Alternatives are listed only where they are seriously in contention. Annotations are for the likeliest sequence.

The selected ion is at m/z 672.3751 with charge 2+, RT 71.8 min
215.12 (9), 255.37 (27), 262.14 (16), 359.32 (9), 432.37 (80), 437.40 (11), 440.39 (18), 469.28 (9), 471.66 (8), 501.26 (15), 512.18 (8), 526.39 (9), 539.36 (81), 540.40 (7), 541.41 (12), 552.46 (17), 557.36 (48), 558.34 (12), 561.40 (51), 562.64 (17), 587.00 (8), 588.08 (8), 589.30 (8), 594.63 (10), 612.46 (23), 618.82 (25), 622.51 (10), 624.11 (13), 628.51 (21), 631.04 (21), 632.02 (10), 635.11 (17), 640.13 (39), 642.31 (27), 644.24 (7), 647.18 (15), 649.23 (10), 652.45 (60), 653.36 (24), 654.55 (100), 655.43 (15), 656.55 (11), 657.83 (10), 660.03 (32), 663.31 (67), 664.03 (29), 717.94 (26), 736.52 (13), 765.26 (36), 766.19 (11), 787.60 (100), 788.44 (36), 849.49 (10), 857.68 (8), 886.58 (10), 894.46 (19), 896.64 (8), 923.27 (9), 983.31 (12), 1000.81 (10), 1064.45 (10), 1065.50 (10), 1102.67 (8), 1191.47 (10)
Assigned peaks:
262.14: y2
432.37: y4
561.40: y5
787.60: y7
886.58: y8
1000.81: y9
557.36: b5
440.39: b4-H2O
539.36: b5-H2O
652.45: b6-H2O
894.46: b8-H2O
215.12: a2
663.31: parent-H2O 2+
558.34: b5 M+1
653.36: b6-H2O M+1
788.44: y7 M+1
Proposed peptide: ELTNVLLEGLDK
How sure: 99%
Elemental formula: C59H102N14O21; Monoisotopic mass: 1342.7344 Da; Precursor error: +0.9 ppm; Matched intensity: 45%; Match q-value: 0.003; From protein: DNA-directed RNA polymerase subunit beta' (rpoC, A0A1M5ZRN0); Residues: 710-721; Organism: Butyrivibrio fibrisolvens

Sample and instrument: enzyme=trypsin. Fragmentation | CID. Expect fragment mass errors of up to 0.5 m/z.